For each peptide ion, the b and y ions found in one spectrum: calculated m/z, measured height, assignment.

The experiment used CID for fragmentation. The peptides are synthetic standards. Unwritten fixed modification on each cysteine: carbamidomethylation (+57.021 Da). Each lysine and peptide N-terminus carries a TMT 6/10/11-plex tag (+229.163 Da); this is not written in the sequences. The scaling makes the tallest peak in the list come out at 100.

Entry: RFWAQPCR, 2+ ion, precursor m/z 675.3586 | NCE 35
386.27;43% <b1>
395.73;3% <b4++>
432.20;40% <y3>
459.76;17% <b5++>
508.29;8% <b6++>
533.34;14% <b2>
560.26;11% <y4>
588.30;54% <b7++>
631.30;24% <y5>
719.42;10% <b3>
790.46;21% <b4>
817.38;32% <y6>
918.51;81% <b5>
964.45;100% <y7>
1015.57;2% <b6>
1175.60;32% <b7>

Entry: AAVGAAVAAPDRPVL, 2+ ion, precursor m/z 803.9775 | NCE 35
301.21;24% <b1>
328.22;3% <y3>
372.24;50% <b2>
471.31;49% <b3>
484.32;70% <y4>
528.33;27% <b4>
599.37;47% <b5>
618.36;2% <y13++>
640.37;87% <b12++>
653.88;2% <y14++>
670.41;68% <b6>
688.90;5% <b13++>
696.40;51% <y6>
738.43;48% <b14++>
767.44;37% <y7>
769.48;65% <b7>
838.48;63% <y8>
840.51;70% <b8>
911.55;92% <b9>
937.55;39% <y9>
1008.58;36% <y10>
1079.62;19% <y11>
1123.63;46% <b11>
1136.64;100% <y12>
1235.71;42% <y13>
1279.73;2% <b12>
1306.75;39% <y14>

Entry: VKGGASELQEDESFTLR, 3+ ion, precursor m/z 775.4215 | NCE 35
288.20;3% <y2>
329.24;5% <b1>
343.75;6% <b2++>
372.26;4% <b3++>
376.70;11% <y6++>
389.25;5% <y3>
400.77;12% <b4++>
436.29;16% <b5++>
479.81;18% <b6++>
536.32;11% <y4>
544.33;100% <b7++>
562.76;2% <y9++>
600.87;52% <b8++>
619.31;2% <y10++>
623.35;31% <y5>
664.90;82% <b9++>
683.83;2% <y11++>
686.50;7% <b2>
727.34;3% <y12++>
729.42;31% <b10++>
743.52;20% <b3>
752.39;72% <y6>
762.86;10% <y13++>
786.94;83% <b11++>
791.37;1% <y14++>
800.54;2% <b4>
819.88;1% <y15++>
851.46;41% <b12++>
867.42;35% <y7>
871.58;6% <b5>
894.97;16% <b13++>
958.61;7% <b6>
968.51;9% <b14++>
996.46;48% <y8>
998.51;28% <y16++>
1019.03;14% <b15++>
1075.57;26% <b16++>
1087.65;12% <b7>
1124.52;32% <y9>
1200.74;14% <b8>
1237.61;22% <y10>
1328.79;2% <b9>
1366.65;5% <y11>
1453.68;7% <y12>
1524.72;1% <y13>
1638.76;3% <y15>

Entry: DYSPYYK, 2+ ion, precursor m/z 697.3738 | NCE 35
345.20;44% <b1>
376.28;25% <y1>
508.26;36% <b2>
539.34;27% <y2>
595.29;66% <b3>
702.40;4% <y3>
799.46;100% <y4>
855.41;15% <b5>
886.49;42% <y5>
1018.47;15% <b6>
1049.55;33% <y6>